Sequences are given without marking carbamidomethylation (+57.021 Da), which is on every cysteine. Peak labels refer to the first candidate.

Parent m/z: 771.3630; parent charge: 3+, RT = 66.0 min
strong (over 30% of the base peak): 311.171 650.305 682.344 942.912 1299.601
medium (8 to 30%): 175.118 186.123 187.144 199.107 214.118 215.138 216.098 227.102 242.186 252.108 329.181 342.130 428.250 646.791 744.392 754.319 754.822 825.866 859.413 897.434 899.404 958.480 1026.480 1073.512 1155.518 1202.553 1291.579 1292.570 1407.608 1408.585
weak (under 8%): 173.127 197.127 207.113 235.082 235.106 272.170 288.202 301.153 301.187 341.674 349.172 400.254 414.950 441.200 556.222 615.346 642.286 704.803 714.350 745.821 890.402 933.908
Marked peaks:
y1+ 175.118
y2+ 288.202
y5+ 682.344
y5++ 341.674
y7+ 897.434
y8+ 1026.480
y9+ 1155.518
y10+ 1292.570
y10++ 646.791
y11+ 1407.608
y12++ 754.822
y14++ 825.866
y15++ 899.404
y16++ 942.912
b2+ 215.138
b3+ 329.181
b4+ 428.250
y12-H2O++ 745.821
y15-H2O++ 890.402
y16-H2O++ 933.908
b2-H2O+ 197.127
b3-H2O+ 311.171
a2+ 187.144
a3+ 301.187
a4+ 400.254
NV-CO internal 186.123
SF-CO internal 207.113
NV internal 214.118
TN internal 216.098
SF internal 235.106
NVS internal 301.153
ID: LTNVSFAATN(deam)HEESQPCHLR [0.98]
Calculated monoisotopic mass: 2311.0651 Da
Mass error: +0.9 ppm
Intensity explained: 54%
Measured neutral mass: 2311.067 Da
Residues whose order the peaks leave open: L1-T2, S14-Q15, P16-H18

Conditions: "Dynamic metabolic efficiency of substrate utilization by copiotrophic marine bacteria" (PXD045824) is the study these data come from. Species listed for the study: Alteromonas macleodii and Ruegeria pomeroyi DSS-3. Recorded for this sample: strain: DSS-3; material: cells; medium: acetate. The digestion used trypsin. Which instrument? Orbitrap Fusion.